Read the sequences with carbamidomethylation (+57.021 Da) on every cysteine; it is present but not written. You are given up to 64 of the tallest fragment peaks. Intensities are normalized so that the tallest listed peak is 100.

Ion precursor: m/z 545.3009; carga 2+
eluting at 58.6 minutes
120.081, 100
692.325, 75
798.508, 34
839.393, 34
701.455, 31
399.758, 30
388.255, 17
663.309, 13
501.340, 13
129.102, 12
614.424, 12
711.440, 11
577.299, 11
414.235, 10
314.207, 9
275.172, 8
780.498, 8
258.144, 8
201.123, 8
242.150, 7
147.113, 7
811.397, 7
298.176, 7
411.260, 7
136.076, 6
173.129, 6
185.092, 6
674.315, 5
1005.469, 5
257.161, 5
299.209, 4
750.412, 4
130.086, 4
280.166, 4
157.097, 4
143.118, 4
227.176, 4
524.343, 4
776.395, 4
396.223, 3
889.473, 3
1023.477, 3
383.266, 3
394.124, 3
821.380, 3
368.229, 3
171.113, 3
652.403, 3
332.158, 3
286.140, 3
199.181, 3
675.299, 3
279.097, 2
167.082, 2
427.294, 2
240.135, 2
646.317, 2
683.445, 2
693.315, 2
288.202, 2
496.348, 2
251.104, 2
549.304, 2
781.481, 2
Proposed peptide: SLLLPFEDR
Posterior probability: 90%
Mods: none; Monoisotopic mass: 1088.5866 Da; Share of listed intensity explained: 25%; Bond coverage: 4 of 8; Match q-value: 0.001; Source protein: Bromodomain and PHD finger-containing protein 3 (BRPF3, Q9ULD4); Residues: 1063-1071; Species: Homo sapiens; Precursor neutral mass: 1088.587 Da; Stretches of unproven order: S1-L2, F6-R9
Matched peaks:
120.081 → immonium F
173.129 → a2
201.123 → b2
314.207 → b3
332.158 → y5^2+
427.294 → b4
496.348 → a5
524.343 → b5
663.309 → y5
776.395 → y6
889.473 → y7

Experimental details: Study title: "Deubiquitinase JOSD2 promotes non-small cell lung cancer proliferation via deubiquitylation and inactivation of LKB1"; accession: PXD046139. Source organism: Homo sapiens. Sample details: material: cell lysate affinity pull-down. The digestion used trypsin. Data were collected with HCD fragmentation on Q Exactive Plus.